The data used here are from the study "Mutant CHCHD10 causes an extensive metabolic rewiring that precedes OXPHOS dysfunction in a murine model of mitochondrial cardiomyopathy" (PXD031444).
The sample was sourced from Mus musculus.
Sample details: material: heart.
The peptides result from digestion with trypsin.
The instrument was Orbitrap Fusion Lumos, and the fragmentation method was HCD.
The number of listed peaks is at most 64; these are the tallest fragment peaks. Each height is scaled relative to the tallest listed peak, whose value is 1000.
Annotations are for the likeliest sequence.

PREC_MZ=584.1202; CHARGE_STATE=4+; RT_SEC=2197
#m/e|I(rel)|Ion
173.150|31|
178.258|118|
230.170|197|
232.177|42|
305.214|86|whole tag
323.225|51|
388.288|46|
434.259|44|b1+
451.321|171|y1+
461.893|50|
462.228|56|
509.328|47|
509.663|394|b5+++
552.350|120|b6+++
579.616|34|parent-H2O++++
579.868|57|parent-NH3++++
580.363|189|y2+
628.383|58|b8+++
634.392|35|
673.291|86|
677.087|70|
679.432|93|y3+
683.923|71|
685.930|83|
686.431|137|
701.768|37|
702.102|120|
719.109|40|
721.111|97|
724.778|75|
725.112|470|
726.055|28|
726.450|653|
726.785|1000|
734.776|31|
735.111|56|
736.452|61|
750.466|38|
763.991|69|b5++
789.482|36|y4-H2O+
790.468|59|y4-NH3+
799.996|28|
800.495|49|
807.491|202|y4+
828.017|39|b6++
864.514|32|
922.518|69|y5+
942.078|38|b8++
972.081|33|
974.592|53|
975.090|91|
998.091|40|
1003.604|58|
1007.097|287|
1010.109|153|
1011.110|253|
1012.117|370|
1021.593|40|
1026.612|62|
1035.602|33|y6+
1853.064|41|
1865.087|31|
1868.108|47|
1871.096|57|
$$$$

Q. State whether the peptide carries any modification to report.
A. Yes, modified as follows: a TMTpro tag on the N-terminus, a TMTpro tag on K2, a TMTpro tag on K3 and a TMTpro tag on K9.

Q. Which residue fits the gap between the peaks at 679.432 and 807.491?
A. The gap equals 128.059 and corresponds to glutamine (Q), which has a residue mass of 128.059.

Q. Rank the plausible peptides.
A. [+304.2071]-EK[+304.2071]K[+304.2071]LDQVEK[+304.2071]
How sure: 99%
Alternatives: none